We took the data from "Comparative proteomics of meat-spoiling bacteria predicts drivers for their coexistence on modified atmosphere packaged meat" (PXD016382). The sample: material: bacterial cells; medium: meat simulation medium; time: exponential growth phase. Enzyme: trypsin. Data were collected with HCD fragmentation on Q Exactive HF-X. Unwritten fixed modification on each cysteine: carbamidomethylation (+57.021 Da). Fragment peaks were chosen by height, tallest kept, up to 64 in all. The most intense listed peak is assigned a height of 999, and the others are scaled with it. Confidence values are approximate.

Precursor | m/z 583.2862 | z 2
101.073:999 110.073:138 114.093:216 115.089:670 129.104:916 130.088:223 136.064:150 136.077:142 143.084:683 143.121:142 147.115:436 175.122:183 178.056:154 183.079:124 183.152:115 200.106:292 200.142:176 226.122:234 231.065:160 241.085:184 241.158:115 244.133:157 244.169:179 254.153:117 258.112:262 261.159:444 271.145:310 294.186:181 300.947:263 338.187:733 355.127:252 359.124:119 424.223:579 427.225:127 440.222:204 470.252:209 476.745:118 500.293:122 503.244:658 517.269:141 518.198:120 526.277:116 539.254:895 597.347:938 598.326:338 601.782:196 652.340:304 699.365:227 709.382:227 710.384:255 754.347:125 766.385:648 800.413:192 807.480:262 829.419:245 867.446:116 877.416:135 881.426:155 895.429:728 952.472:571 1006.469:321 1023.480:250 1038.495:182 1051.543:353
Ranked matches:
#1 AAQENIDYNK [very strong, 99%]
Modified residues: none
Molecular formula: C49H76N14O19
Calculated monoisotopic mass: 1164.5411 Da
Intensity explained: 49%
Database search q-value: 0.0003
Assigned peaks: 101.073 (immonium Q), 115.089 (a2), 129.104 (y1-H2O), 130.088 (y1-NH3), 136.077 (immonium Y), 143.084 (b2), 147.115 (y1), 244.133 (y2-NH3), 261.159 (y2), 271.145 (b3), 424.223 (y3), 503.244 (y8-H2O^2+), 539.254 (y4), 652.340 (y5), 766.385 (y6), 877.416 (y7-H2O), 895.429 (y7), 1006.469 (y8-NH3), 1023.480 (y8)